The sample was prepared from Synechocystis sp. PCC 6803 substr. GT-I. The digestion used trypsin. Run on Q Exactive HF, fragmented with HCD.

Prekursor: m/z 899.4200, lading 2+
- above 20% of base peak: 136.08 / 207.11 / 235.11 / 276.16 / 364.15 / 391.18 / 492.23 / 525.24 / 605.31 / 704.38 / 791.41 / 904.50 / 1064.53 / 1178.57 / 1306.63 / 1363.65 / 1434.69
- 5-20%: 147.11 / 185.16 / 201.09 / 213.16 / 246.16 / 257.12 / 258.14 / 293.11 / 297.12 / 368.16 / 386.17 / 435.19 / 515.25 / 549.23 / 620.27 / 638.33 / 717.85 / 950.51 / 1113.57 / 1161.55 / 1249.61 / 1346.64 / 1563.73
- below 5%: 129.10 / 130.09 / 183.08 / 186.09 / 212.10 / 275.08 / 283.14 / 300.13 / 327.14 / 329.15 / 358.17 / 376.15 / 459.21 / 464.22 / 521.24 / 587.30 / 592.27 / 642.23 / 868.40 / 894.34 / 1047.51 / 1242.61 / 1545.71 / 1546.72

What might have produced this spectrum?
AYEAGGANC(+57.02)LSVLTDEK
Assignment confidence: 0.99

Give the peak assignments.
147.11 [y1], 276.16 [y2], 391.18 [y3], 492.23 [y4], 605.31 [y5], 704.38 [y6], 791.41 [y7], 904.50 [y8], 1064.53 [y9], 1178.57 [y10], 1249.61 [y11], 1363.65 [y13], 1434.69 [y14], 717.85 [y14²⁺], 1563.73 [y15], 235.11 [b2], 364.15 [b3], 435.19 [b4], 549.23 [b6], 620.27 [b7], 894.34 [b9], 129.10 [y1-H2O], 130.09 [y1-NH3], 258.14 [y2-H2O], 587.30 [y5-H2O], 1047.51 [y9-NH3], 1161.55 [y10-NH3], 1346.64 [y13-NH3], 1545.71 [y15-H2O], 207.11 [a2], 521.24 [a6], 592.27 [a7], 183.08 [internal EA-H2O], 185.16 [internal VL-CO], 186.09 [internal AN], 201.09 [internal EA], 213.16 [internal VL], 257.12 [internal AGGA], 275.08 [internal NC(+57.02)], 293.11 [internal YE], 300.13 [internal GGAN], 459.21 [internal LTDE], 136.08 [imm(Y)], 1546.72 [y15-H2O iso1]

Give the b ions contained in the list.
b2, b3, b4, b6, b7 and b9.

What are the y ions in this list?
y1, y2, y3, y4, y5, y6, y7, y8, y9, y10, y11, y13, y14 and y15.

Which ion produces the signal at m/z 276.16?
The peak at m/z 276.16 belongs to y2, i.e. the last 2 residues (EK), charge 1+.